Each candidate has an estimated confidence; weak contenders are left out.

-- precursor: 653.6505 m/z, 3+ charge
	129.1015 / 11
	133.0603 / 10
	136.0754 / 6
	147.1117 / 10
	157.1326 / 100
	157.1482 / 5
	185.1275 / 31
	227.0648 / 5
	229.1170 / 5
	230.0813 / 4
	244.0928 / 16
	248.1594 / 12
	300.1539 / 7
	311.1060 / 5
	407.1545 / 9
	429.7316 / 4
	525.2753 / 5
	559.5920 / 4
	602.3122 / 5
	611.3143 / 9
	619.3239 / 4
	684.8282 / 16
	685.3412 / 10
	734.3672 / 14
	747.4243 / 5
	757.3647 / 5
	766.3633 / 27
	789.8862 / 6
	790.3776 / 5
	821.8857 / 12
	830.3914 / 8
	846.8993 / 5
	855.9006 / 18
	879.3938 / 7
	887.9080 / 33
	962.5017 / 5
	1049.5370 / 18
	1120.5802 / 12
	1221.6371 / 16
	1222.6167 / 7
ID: ALDQYM(ox)TASSQKEELTK
ID confidence: very strong, 99%
Other possibilities: none close
Chemical formula: C82H135N21O32S | Monoisotopic mass: 1957.9303 Da | Mass error: -0.3 ppm | Explained intensity: 84% | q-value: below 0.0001 | Taxon: Caenorhabditis elegans | Measured neutral mass: 1957.930 Da | Order not shown by the fragments: A1-L2, S10-Q11, E13-L15
Peak assignments: 129.1015 = y1-H2O, 136.0754 = imm. Y, 147.1117 = y1, 157.1326 = a2, 185.1275 = b2, 229.1170 = internal LD, 244.0928 = internal DQ, 248.1594 = y2, 300.1539 = b3, 311.1060 = internal YM(ox), 407.1545 = internal DQY, 429.7316 = y7-NH3 2+, 525.2753 = y9 2+, 602.3122 = y11-H2O 2+, 611.3143 = y11 2+, 619.3239 = y5, 684.8282 = y12 2+, 734.3672 = y13-CH4SO 2+, 747.4243 = y6, 757.3647 = y13-H2O 2+, 766.3633 = y13 2+, 821.8857 = y14-NH3 2+, 830.3914 = y14 2+, 879.3938 = y15-NH3 2+, 887.9080 = y15 2+, 962.5017 = y8, 1049.5370 = y9, 1120.5802 = y10, 1221.6371 = y11

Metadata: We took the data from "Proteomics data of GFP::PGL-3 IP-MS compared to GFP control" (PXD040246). The analysed material came from Caenorhabditis elegans. Experimental condition: material: embryos; treatment: heat stress (26 °C); extract: GFP-Trap immunoprecipitation. For digestion, trypsin was used. Run on Orbitrap Exploris 480, fragmented with HCD.